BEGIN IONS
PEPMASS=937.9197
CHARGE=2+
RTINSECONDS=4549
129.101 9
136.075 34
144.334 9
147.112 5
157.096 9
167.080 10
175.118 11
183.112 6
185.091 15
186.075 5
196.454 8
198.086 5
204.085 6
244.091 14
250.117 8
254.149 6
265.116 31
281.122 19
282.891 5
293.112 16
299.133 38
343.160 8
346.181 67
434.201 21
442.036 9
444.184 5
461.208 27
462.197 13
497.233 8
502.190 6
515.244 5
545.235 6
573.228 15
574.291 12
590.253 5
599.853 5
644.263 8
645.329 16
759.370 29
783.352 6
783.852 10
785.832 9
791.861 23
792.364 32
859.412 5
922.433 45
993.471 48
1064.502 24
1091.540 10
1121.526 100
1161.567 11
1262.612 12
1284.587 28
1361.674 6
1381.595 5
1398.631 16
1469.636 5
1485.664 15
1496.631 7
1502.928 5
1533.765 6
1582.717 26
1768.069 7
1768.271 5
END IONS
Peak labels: 175.118 y1 +R; 346.181 y3 +GN; 461.208 y4 +D; 574.291 y5 +I; 645.329 y6 +A; 759.370 y7 +N; 922.433 y8 +Y; 993.471 y9 +A; 497.233 y9(2+); 1064.502 y10 +A; 1121.526 y11 +G; 1284.587 y12 +Y; 1398.631 y13 +N; 1485.664 y14 +S; 1582.717 y15 +P; 791.861 y15(2+); 293.112 b2 +YE; 444.184 y4-17; 1381.595 y13-17; 783.352 y15-17(2+); 573.228 b5-18; 265.116 a2; 157.096 PS-28 internal; 167.080 PS-18 internal; 185.091 PS internal; 281.122 PSN-18 internal; 299.133 PSN internal; 462.197 PSNY internal; 590.253 PSNYGA internal; 136.075 imm(Y); 783.852 y15-17(2+) M+1; 792.364 y15(2+) M+1
Likeliest peptide: YEPSNYGAAYNAIDGNR 99%
Molecular formula: C81H115N23O29; Calculated monoisotopic mass: 1873.8231 Da; Mass error: +0.9 ppm; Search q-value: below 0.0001; Protein match: F-lectin (A0A190KRF1); Protein's organism: Sparus aurata; Measured neutral mass: 1873.825 Da; Residues whose order the peaks leave open: Y1-E2, G15-N16

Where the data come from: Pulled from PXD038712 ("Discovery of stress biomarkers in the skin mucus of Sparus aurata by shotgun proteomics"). Taxon: Sparus aurata. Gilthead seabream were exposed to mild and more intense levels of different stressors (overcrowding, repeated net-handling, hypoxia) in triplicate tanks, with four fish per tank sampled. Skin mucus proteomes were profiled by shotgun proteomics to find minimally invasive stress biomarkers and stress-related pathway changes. Experimental condition: material: skin mucus; treatment: hypoxia. Digestion was done with trypsin. Instrument of acquisition: Q Exactive.